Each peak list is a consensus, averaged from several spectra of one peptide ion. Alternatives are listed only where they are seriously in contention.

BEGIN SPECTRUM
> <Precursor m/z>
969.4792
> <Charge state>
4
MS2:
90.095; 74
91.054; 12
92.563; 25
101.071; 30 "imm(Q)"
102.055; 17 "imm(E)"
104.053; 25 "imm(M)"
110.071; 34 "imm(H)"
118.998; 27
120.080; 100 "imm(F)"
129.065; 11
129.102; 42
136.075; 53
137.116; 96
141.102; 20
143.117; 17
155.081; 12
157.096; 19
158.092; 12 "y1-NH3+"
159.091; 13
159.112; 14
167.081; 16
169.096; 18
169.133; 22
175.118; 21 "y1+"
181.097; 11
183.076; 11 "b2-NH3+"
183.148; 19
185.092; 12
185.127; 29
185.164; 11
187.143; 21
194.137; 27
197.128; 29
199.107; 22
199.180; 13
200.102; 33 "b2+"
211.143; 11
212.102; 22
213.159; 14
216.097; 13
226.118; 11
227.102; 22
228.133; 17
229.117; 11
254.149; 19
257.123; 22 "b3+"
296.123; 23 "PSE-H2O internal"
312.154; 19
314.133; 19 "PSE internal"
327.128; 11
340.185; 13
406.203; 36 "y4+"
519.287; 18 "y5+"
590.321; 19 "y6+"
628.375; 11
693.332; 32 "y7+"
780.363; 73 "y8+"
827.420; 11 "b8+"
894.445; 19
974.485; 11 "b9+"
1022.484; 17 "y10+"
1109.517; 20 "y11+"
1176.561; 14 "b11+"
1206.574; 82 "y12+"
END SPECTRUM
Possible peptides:
  AQGINETLFMALITLESQENHSIQPSELSCALGSSR (fairly confident, 90%)
PTMs: none
Explained intensity: 43%
Backbone bonds with an ion: 14 of 35
Order taken from the database: A1-Q2, I4-L8, M10-A11, L12-Q24, E27-L28, G33-S35

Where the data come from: Sampled organism(s): Escherichia coli. Fragmentation used: HCD.